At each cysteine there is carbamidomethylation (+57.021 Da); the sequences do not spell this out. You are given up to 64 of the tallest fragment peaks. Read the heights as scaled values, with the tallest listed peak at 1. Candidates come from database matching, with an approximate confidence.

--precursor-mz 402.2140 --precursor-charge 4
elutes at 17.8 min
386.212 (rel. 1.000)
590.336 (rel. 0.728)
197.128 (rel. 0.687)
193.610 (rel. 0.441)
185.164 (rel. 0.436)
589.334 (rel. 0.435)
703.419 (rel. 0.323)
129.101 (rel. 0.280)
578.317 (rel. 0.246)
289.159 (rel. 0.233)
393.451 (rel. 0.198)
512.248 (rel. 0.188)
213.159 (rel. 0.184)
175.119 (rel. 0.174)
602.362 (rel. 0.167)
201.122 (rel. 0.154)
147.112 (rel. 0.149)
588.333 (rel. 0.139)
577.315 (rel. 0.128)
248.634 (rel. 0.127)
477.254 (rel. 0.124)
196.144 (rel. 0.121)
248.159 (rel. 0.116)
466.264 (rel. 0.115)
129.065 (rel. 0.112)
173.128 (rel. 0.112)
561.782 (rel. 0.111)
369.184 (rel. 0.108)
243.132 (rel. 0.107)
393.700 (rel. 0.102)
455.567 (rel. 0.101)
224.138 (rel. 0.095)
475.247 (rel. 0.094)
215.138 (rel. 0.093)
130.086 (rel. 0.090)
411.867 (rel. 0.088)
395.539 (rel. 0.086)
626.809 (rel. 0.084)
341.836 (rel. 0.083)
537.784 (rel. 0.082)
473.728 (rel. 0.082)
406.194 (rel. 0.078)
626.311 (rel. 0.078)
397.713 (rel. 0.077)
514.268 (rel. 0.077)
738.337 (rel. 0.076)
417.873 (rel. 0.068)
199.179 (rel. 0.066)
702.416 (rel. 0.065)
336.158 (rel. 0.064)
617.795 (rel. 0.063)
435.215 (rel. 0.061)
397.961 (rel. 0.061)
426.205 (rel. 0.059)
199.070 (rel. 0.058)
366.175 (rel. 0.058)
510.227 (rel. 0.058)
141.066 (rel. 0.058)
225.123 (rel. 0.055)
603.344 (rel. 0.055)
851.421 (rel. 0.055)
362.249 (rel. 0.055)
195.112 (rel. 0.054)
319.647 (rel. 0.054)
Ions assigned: 175.119 [y(1)+], 289.159 [y(3)+], 386.212 [y(4)+], 193.610 [y(4)++], 514.268 [y(5)+], 512.248 [y(9)++], 341.836 [y(9)+++], 561.782 [y(10)++], 626.311 [y(11)++], 417.873 [y(11)+++], 455.567 [y(12)+++], 369.184 [y(4)-NH3+], 617.795 [y(11)-NH3++], 224.138 [b(2)-H2O+], 225.123 [b(2)-NH3+], 466.264 [b(4)-H2O+], 473.728 [b(8)-H2O++], 537.784 [b(9)-H2O++], 397.713 [prec-H2O++++], 397.961 [prec-NH3++++], 366.175 [EVH internal], 510.227 [HEDK internal], 626.809 [y(11)++ isotope]
Candidate: QLIEVHEDKQPGGR (prob. 99%)
Formula: C68H112N22O23
Precursor mass error: -0.1 ppm
Intensity explained: 35%
Protein: long-chain-fatty-acid--CoA ligase (acs-4, Q20121)
Organism: Caenorhabditis elegans
Measured neutral mass: 1604.827 Da
Residues the ladder does not order: Q1-L2, H6-K9

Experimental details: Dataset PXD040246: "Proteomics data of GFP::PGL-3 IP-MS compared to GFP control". Sample species: Caenorhabditis elegans. The sample was digested using trypsin. Fragmentation: HCD; instrument: Orbitrap Exploris 480.